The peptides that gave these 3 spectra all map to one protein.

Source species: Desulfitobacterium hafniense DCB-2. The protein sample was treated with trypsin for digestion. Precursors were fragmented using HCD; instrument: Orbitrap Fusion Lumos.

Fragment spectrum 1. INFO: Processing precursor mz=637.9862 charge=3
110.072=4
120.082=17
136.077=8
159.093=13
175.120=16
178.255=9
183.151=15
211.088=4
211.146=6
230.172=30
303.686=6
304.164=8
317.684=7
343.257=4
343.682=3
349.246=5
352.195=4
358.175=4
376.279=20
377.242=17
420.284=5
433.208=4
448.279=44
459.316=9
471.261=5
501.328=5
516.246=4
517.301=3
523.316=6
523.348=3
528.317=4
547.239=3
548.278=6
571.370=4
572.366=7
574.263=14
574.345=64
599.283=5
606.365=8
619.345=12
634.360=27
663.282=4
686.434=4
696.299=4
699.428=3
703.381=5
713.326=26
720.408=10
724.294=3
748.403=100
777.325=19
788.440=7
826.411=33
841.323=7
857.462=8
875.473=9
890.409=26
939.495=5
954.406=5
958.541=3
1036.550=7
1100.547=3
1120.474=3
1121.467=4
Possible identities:
1. [+229.1629]-FAWNPLINM[+15.9949]M[+15.9949]EER (confident, 99%)
Annotation: b4 748.403, b2 448.279, tag ion 230.172, b3 634.360, y7-CH4SO 890.409, y6-CH4SO 777.325, b1 377.242, imm. F 120.082, y1 175.120, y9-NH3 2+ 574.263, imm. W 159.093, a4 720.408, y2 304.164, a3 606.365, y6 841.323, a2 420.284, y7 954.406, a1 349.246, y5-CH4SO 663.282, y4-CH4SO 516.246, y3 433.208, b6 958.541, y9-CH4SO 1100.547

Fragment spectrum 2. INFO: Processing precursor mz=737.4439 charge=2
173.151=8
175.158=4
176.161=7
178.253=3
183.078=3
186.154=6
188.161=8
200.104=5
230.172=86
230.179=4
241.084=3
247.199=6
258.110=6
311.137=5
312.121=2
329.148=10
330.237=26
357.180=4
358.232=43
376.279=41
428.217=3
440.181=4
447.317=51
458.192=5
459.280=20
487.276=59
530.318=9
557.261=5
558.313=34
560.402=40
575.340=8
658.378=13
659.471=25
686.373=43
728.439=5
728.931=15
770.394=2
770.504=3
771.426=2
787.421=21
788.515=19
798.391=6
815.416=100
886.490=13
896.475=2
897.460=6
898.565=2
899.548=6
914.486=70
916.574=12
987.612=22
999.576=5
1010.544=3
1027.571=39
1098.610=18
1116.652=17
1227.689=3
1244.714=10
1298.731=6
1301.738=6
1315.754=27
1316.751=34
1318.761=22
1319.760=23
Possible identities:
1. [+229.1629]-QEAQEVIAK[+229.1629] (confident, 99%)
Annotation: b5 815.416, tag ion 230.172, b6 914.486, b2 487.276, y2 447.317, b1 358.232, b4 686.373, y1 376.279, y3 560.402, b7 1027.571, b3 558.313, y4 2+ 330.237, y4 659.471, y7 987.612, a5 787.421, a2 459.280, y5 788.515, b8 1098.610, y8 1116.652, precursor-NH3 2+ 728.931, a4 658.378, a6 886.490, y6 916.574, EAQ internal 329.148, a3 530.318, QE internal 258.110, y6-NH3 899.548, b6-NH3 897.460, b5-NH3 798.391, AQ internal 200.104, a7 999.576, EAQ-H2O internal 311.137, EAQE internal 458.192, precursor-H2O 2+ 728.439, QEV internal 357.180, y5-H2O 770.504, AQEV internal 428.217, b7-NH3 1010.544, b6-H2O 896.475, y6-H2O 898.565

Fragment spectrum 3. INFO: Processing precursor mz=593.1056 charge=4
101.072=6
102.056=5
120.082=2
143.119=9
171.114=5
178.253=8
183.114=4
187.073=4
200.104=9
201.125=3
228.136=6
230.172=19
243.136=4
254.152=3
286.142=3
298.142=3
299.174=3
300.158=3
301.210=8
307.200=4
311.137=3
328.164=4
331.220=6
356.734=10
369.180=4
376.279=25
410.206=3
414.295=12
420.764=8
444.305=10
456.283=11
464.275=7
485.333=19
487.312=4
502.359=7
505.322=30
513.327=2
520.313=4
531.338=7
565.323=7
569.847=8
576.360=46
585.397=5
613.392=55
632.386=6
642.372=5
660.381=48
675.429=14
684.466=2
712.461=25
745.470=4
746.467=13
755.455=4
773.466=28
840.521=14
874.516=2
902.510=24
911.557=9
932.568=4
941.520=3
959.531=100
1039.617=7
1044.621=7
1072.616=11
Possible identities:
1. [+229.1629]-AIAQVQAQVADLSVAVAEK[+229.1629] (confident, 99%)
Annotation: b4 613.392, y3 576.360, y2 505.322, y1 376.279, b5 712.461, b3 485.333, tag ion 230.172, b6 840.521, y4 675.429, y5 746.467, b2 414.295, b7 911.557, b1 301.210, b8 1039.617, imm. Q 101.072, a4 585.397, imm. E 102.056, y2-H2O 487.312, y7 932.568, QAQ internal 328.164, AQV internal 299.174, ADL internal 300.158, VAD internal 286.142, a5 684.466

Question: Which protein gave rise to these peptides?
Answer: ATP synthase subunit b (atpF, Q24MN7).

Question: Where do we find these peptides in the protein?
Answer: FAWNPLINMMEER (27-39), QEAQEVIAK (73-81), AIAQVQAQVADLSVAVAEK (119-137).

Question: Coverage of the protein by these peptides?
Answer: The coverage comes to 41 of 164 residues, or 25%.